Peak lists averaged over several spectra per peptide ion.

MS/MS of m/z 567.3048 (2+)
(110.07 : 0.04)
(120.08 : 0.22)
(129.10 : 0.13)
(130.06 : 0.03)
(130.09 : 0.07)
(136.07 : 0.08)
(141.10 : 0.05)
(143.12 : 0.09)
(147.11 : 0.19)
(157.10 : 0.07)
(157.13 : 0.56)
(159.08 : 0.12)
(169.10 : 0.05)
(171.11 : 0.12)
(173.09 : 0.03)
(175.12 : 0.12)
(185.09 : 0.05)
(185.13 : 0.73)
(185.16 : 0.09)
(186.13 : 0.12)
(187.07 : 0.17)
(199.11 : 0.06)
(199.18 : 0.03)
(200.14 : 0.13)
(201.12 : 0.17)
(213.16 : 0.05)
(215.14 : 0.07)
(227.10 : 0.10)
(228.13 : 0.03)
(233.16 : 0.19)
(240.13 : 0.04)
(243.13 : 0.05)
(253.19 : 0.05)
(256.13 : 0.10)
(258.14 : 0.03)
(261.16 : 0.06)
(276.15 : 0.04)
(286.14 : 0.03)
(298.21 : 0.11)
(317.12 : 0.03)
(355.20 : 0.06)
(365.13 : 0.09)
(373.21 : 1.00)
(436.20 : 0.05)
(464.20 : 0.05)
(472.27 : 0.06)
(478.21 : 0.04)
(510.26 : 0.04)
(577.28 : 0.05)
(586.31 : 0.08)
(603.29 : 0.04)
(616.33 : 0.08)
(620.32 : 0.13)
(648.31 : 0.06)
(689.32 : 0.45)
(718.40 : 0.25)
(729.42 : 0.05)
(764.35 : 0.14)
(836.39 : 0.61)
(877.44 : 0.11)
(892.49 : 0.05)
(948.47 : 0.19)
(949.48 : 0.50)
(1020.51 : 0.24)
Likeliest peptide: IALFCNVPEK
Confidence in the match: secure, 99%
Close rivals: none in contention
PTMs: none | Formula: C52H84N12O14S | Backbone bonds with an ion: 9 of 9 | Source protein: CTP synthase (pyrG, P0A7E5) | Location: 224-233 | Taxon: Escherichia coli | Stretches of unproven order: none
Fragment matches:
(110.07 : 0.04) (?)
(120.08 : 0.22) (Imm-F)
(129.10 : 0.13) (y1-H2O)
(130.06 : 0.03) (?)
(130.09 : 0.07) (y1-NH3)
(136.07 : 0.08) (?)
(141.10 : 0.05) (?)
(143.12 : 0.09) (?)
(147.11 : 0.19) (y1)
(157.10 : 0.07) (?)
(157.13 : 0.56) (a2)
(159.08 : 0.12) (?)
(169.10 : 0.05) (?)
(171.11 : 0.12) (?)
(173.09 : 0.03) (?)
(175.12 : 0.12) (?)
(185.09 : 0.05) (?)
(185.13 : 0.73) (b2)
(185.16 : 0.09) (?)
(186.13 : 0.12) (b2 isotope)
(187.07 : 0.17) (?)
(199.11 : 0.06) (internal-PE-CO)
(199.18 : 0.03) (?)
(200.14 : 0.13) (?)
(201.12 : 0.17) (?)
(213.16 : 0.05) (?)
(215.14 : 0.07) (?)
(227.10 : 0.10) (internal-PE)
(228.13 : 0.03) (?)
(233.16 : 0.19) (internal-LF-CO)
(240.13 : 0.04) (?)
(243.13 : 0.05) (?)
(253.19 : 0.05) (?)
(256.13 : 0.10) (?)
(258.14 : 0.03) (y2-H2O)
(261.16 : 0.06) (internal-LF)
(276.15 : 0.04) (y2)
(286.14 : 0.03) (?)
(298.21 : 0.11) (b3)
(317.12 : 0.03) (internal-CNV)
(355.20 : 0.06) (y3-H2O)
(365.13 : 0.09) (internal-FCN)
(373.21 : 1.00) (y3)
(436.20 : 0.05) (?)
(464.20 : 0.05) (internal-FCNV)
(472.27 : 0.06) (y4)
(478.21 : 0.04) (internal-LFCN)
(510.26 : 0.04) (?)
(577.28 : 0.05) (?)
(586.31 : 0.08) (y5)
(603.29 : 0.04) (?)
(616.33 : 0.08) (?)
(620.32 : 0.13) (?)
(648.31 : 0.06) (?)
(689.32 : 0.45) (y6)
(718.40 : 0.25) (?)
(729.42 : 0.05) (?)
(764.35 : 0.14) (?)
(836.39 : 0.61) (y7)
(877.44 : 0.11) (?)
(892.49 : 0.05) (?)
(948.47 : 0.19) (?)
(949.48 : 0.50) (y8)
(1020.51 : 0.24) (y9)

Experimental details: The sample was sourced from Escherichia coli. For these spectra the fragmentation method was HCD.